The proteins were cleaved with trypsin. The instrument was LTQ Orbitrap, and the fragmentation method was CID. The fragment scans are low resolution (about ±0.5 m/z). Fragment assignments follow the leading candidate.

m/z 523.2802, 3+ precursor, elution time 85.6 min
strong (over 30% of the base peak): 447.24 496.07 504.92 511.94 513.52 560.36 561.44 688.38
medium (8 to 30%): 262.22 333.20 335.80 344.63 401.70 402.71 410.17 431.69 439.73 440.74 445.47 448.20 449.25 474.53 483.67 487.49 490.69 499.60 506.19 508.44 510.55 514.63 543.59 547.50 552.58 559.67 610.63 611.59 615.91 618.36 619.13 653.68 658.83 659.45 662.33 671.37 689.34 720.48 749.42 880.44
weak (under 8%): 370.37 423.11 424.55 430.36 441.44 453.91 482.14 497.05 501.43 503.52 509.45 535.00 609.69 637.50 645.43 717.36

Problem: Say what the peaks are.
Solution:
m/z 447.24: y4
m/z 560.36: y5
m/z 504.92: b8^2+
m/z 688.38: y6
m/z 333.20: y3
m/z 440.74: b7^2+
m/z 618.36: b10^2+
m/z 448.20: y4 isotope
m/z 662.33: b5
m/z 410.17: y7^2+
m/z 720.48: y12^2+
m/z 880.44: b7
m/z 262.22: y2
m/z 689.34: y6 isotope
m/z 749.42: b6
m/z 671.37: y6-NH3
m/z 344.63: y6^2+
m/z 453.91: y8^2+
m/z 370.37: b3

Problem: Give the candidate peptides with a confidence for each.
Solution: {"KKIEYSMQLNASR": "99%"}

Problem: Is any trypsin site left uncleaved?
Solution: The chain stayed uncut after K1 and K2, which makes 2.

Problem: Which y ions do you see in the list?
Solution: y2, y3, y4, y5, y6, y7, y8 and y12.